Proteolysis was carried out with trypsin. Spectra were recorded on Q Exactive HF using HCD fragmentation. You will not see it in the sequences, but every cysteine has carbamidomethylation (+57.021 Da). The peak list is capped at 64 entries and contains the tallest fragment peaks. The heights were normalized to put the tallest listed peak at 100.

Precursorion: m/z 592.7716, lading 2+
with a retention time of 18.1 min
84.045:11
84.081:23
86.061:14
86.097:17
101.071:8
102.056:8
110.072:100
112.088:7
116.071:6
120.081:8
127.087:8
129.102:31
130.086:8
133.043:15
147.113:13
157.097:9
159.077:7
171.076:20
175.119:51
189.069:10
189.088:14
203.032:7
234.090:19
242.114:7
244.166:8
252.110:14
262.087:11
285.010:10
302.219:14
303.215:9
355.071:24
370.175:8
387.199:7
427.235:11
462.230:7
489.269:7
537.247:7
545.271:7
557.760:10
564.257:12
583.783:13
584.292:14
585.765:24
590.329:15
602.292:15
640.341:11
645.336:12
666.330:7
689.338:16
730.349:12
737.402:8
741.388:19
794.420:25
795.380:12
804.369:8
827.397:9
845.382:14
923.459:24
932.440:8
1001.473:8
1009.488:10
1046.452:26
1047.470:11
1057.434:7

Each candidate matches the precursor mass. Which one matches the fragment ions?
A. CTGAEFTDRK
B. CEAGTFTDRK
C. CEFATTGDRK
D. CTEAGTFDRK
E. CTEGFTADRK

Answer: E (CTEGFTADRK).

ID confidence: secure
Assignments:
84.045 immonium E-H2O
84.081 immonium K-NH3
102.056 immonium E
112.088 immonium R-NH3
120.081 immonium F
129.102 y1-H2O
130.086 y1-NH3
133.043 a1
147.113 y1
234.090 a2
262.087 b2
303.215 y2
462.230 y8 2+
489.269 y4
590.329 y5
737.402 y6
794.420 y7
923.459 y8